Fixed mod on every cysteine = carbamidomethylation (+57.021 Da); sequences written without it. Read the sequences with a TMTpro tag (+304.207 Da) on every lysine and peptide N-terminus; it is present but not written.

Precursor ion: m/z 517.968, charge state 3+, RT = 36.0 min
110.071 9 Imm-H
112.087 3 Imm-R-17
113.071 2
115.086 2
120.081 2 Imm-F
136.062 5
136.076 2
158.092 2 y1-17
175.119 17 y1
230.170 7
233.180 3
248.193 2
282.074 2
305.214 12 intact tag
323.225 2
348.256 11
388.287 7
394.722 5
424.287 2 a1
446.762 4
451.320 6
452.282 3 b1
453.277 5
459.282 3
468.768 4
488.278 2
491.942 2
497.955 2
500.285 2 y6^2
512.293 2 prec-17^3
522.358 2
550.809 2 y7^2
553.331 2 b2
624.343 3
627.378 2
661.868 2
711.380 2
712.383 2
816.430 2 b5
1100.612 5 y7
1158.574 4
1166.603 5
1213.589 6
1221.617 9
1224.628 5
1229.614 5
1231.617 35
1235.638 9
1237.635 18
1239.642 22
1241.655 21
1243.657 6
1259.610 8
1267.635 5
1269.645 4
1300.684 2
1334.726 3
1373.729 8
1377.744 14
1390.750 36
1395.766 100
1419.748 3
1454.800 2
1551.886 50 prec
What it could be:
- FTGS(-h2o)HKER (30%)
- FTGSHKE(-h2o)R (5%)

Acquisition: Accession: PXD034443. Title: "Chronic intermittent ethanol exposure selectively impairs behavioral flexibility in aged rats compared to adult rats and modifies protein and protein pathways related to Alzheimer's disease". Sample organism: Rattus norvegicus. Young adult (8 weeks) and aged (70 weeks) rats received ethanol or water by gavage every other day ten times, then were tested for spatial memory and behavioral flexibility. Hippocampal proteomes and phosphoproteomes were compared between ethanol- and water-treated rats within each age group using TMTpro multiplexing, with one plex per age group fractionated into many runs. Sample conditions: material: hippocampus; time: aged (70 weeks old at start); extract: phosphopeptide enrichment; tmt mix: ethanol gavage and water gavage rats; fraction: 4. The proteins had been digested by trypsin. Mass spectrometer: Q Exactive HF.